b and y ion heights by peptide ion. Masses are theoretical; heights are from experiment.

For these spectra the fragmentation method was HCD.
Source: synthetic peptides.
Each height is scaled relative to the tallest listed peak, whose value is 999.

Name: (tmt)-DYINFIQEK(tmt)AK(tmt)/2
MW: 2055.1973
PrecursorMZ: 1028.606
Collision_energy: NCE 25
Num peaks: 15
345.20 999 b1
376.28 809 y1
447.31 519 y2
508.26 480 b2
621.34 959 b3
735.39 559 b4
804.57 789 y3
856.51 559 y10++
882.46 549 b5
933.61 500 y4
995.54 549 b6
1061.67 799 y5
1174.76 450 y6
1321.82 170 y7
1435.87 270 y8

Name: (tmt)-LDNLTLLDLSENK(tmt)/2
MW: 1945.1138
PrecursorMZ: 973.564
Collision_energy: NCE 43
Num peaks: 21
343.25 330 b1
376.28 340 y1
458.28 999 b2
490.32 340 y2
572.32 649 b3
619.36 130 y3
685.41 340 b4
706.39 220 y4
786.46 360 b5
819.48 280 y5
899.54 180 b6
934.50 110 y6
1012.62 90 b7
1047.59 70 y7
1127.65 200 b8
1160.67 60 y8
1240.73 20 b9
1261.72 40 y9
1327.77 20 b10
1374.80 10 y10
1488.85 10 y11

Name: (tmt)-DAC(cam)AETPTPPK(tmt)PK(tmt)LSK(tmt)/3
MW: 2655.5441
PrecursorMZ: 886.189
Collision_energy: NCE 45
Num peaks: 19
345.20 989 b1
376.28 300 y1
416.23 390 b2
463.31 200 y2
515.85 70 y5++
576.26 909 b3
576.39 130 y3
647.30 649 b4
743.01 130 y7++
776.34 999 b5
791.54 190 y8++
877.39 460 b6
933.65 80 y4
974.45 50 b7
1030.70 659 y5
1075.49 100 b8
1387.96 30 y6
1485.01 50 y7
1582.07 40 y8

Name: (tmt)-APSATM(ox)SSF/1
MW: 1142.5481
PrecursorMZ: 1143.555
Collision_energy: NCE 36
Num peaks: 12
166.09 20 y1
253.12 30 y2
301.21 999 b1
340.15 20 y3
398.26 80 b2
485.29 300 b3
556.33 370 b4
588.23 10 y5
657.38 360 b5
804.41 30 b6
843.36 30 y8
891.44 10 b7

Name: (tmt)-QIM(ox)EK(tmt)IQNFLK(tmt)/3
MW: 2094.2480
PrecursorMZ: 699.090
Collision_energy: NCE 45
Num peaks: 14
120.08 70 immonium F
358.23 999 b1
376.28 509 y1
471.31 250 b2
489.36 250 y2
636.43 180 y3
673.40 10 b7++
674.94 40 y7++
739.46 30 y8++
750.47 180 y4
869.52 10 y10++
878.53 160 y5
991.61 90 y6
1719.99 30 b10

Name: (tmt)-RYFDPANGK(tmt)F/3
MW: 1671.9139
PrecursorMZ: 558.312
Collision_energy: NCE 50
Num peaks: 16
166.09 60 y1
193.64 539 b1++
275.17 230 b2++
348.71 180 b3++
386.27 240 b1
406.22 999 b4++
454.75 60 b5++
490.26 30 b6++
523.34 90 y2
549.33 80 b2
580.37 240 y3
694.41 120 y4
696.40 140 b3
765.45 70 y5
811.43 290 b4
862.50 70 y6

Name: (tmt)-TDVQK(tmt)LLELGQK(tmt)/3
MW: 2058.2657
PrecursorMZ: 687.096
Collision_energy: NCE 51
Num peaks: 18
331.22 130 b1
376.28 230 y1
446.24 999 b2
504.33 60 y2
515.33 20 y7++
515.82 160 b5++
545.31 240 b3
561.36 200 y3
572.36 80 b6++
628.90 40 b7++
673.37 300 b4
674.44 80 y4
693.42 20 b8++
803.48 60 y5
916.57 50 y6
1029.65 30 y7
1030.63 50 b5
1143.71 20 b6

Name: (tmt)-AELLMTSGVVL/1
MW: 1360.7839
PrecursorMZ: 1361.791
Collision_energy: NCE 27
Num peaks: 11
301.21 40 b1
430.25 110 b2
543.33 190 b3
656.42 430 b4
787.46 480 b5
819.46 10 y8
888.51 400 b6
975.54 250 b7
1032.56 310 b8
1131.63 999 b9
1230.70 779 b10

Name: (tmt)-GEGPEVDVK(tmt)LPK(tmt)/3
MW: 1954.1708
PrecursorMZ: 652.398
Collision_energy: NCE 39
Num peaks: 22
287.19 140 b1
376.28 230 y1
416.23 310 b2
472.34 100 y4++
473.26 220 b3
473.33 999 y2
521.87 320 y5++
570.31 30 b4
579.39 30 y6++
586.41 160 y3
628.92 30 y7++
685.39 200 b9++
699.35 350 b5
741.93 90 b10++
798.42 140 b6
913.45 689 b7
943.67 40 y4
1012.51 130 b8
1042.74 20 y5
1157.77 20 y6
1369.77 20 b9
1482.86 10 b10